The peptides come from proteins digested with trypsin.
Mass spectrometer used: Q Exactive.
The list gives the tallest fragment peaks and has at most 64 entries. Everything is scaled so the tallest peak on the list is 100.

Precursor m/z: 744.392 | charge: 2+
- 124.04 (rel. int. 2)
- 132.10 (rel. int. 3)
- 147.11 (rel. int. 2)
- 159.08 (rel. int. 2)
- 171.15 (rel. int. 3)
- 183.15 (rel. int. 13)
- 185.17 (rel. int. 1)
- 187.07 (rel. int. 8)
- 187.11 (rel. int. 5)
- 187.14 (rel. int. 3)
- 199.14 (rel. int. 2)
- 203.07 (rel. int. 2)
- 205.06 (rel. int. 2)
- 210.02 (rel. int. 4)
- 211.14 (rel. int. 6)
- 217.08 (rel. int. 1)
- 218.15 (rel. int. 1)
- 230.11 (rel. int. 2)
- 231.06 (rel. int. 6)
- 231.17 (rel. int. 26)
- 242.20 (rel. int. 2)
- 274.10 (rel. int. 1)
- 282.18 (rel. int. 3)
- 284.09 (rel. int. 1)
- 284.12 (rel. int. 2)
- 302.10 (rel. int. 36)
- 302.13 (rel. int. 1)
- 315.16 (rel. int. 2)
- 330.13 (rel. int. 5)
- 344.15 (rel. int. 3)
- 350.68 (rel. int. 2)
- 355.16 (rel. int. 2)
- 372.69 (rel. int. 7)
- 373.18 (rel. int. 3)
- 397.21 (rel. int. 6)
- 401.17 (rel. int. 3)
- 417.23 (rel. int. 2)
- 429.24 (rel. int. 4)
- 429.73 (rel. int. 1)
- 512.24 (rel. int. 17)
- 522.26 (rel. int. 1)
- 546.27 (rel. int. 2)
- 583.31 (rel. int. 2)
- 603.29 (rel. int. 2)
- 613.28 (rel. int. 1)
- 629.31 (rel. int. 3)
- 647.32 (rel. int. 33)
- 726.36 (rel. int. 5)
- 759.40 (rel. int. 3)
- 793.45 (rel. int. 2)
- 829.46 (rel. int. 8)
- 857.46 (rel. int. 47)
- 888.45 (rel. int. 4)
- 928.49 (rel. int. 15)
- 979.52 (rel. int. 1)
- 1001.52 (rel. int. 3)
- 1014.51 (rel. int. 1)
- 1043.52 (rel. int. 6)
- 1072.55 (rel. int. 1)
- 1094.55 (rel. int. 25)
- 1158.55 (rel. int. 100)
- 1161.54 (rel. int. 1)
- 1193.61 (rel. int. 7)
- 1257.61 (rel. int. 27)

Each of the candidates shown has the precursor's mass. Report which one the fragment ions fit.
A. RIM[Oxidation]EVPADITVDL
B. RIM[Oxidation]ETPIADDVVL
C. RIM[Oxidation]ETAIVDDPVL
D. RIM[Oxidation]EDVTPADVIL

Answer: B (RIM[Oxidation]ETPIADDVVL). How many b and y ions does each candidate match? 3 for A, 14 for B, 7 for C and 3 for D.

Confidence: 0.99
Labelled peaks: 132.10 [y1] | 159.08 [internal-AD-CO] | 171.15 [internal-VV-CO] | 183.15 [internal-PI-CO] | 187.07 [internal-AD] | 199.14 [internal-VV] | 203.07 [internal-DD-CO] | 211.14 [internal-PI] | 231.06 [internal-DD] | 231.17 [y2] | 242.20 [a2] | 282.18 [internal-PIA] | 302.10 [internal-ADD] | 330.13 [internal-DDV] | 372.69 [b6(2+)] | 397.21 [internal-PIAD] | 401.17 [internal-ADDV] | 417.23 [b3] | 429.24 [b7(2+)] | 512.24 [internal-PIADD] | 522.26 [b9(2+)] | 546.27 [b4] | 629.31 [b11(2+)] | 647.32 [b5] | 726.36 [b6-H2O] | 793.45 [b7-CH4SO] | 829.46 [a7] | 857.46 [b7] | 928.49 [b8] | 979.52 [b9-CH4SO] | 1043.52 [b9] | 1094.55 [b10-CH4SO] | 1158.55 [b10] | 1193.61 [b11-CH4SO] | 1257.61 [b11]